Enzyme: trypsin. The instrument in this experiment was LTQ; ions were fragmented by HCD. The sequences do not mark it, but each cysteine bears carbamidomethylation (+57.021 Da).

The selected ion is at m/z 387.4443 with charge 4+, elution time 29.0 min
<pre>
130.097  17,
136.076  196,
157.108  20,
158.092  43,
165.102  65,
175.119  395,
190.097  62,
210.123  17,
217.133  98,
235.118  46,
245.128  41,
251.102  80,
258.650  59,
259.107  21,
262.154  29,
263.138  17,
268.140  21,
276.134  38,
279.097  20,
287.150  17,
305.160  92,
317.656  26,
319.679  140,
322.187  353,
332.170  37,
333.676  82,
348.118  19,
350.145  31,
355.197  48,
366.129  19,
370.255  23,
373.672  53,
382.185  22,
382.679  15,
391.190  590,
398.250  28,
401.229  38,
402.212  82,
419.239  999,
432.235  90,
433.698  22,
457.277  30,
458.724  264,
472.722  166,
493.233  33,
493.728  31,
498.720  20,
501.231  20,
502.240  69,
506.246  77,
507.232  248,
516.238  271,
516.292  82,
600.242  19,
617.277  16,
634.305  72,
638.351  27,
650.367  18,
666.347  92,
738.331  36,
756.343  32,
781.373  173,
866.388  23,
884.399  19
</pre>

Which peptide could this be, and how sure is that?
FQRPHDYSPPFR (prob. 99%)

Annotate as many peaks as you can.
419.239 [y3], 391.190 [b6²⁺], 175.119 [y1], 322.187 [y2], 516.238 [b8²⁺], 507.232 [b8-H2O²⁺], 136.076 [imm Y], 781.373 [b6], 472.722 [b7²⁺], 217.133 [int. PF-CO], 305.160 [y2-NH3], 666.347 [b5], 432.235 [b3], 333.676 [b5²⁺], 516.292 [y4], 402.212 [y3-NH3], 251.102 [int. YS], 506.246 [int. RPHD], 258.650 [y4²⁺], 235.118 [int. PH], 158.092 [y1-NH3], 245.128 [int. PF], 401.229 [y3-H2O], 276.134 [b2], 350.145 [int. PHD], 638.351 [a5], 382.185 [b6-H2O²⁺], 259.107 [b2-NH3], 501.231 [y8-NH3²⁺], 157.108 [y1-H2O], 279.097 [int. DY], 348.118 [int. DYS-H2O], 366.129 [int. DYS], 600.242 [int. PHDYS], 210.123 [y3²⁺], 382.679 [b6-NH3²⁺]

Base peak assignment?
m/z 419.239, ion y3, the last 3 residues (PFR), charge 1+.

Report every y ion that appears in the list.
y1, y2, y3 and y4.